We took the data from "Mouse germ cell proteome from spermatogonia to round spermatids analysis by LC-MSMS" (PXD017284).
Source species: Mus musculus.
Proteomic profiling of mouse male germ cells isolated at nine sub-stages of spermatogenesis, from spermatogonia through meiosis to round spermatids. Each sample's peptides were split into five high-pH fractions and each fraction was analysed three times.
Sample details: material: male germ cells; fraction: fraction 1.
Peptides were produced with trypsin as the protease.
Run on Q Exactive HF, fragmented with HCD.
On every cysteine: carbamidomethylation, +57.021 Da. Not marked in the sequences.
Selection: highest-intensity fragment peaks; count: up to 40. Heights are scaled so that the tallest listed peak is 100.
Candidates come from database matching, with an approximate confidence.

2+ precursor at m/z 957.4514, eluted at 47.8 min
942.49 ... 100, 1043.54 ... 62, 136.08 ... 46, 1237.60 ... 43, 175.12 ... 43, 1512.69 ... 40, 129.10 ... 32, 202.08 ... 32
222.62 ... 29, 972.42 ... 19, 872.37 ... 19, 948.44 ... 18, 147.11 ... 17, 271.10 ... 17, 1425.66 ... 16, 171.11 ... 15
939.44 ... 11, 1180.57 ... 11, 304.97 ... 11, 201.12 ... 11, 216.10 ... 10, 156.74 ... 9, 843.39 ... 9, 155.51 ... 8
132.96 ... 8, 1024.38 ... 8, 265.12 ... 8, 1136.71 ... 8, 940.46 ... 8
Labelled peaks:
int AV 171.11
y1 175.12
int SL 201.12
b2 202.08
b3-18 271.10
y8 942.49
prec-18^2 948.44
b10 972.42
y9 1043.54
y10 1180.57
y11 1237.60
y13 1425.66
y14 1512.69
Sequence: NSSLSGMGHTPELEEAVR
Certainty: 0.90
Lower-ranked matches: none in contention
Modified residues: none | Cleavages seen: 8 of 17 | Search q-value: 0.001 | Protein match: Granule associated Rac and RHOG effector 1 (Garre1, Q8C5X1) | Position in protein: 207-224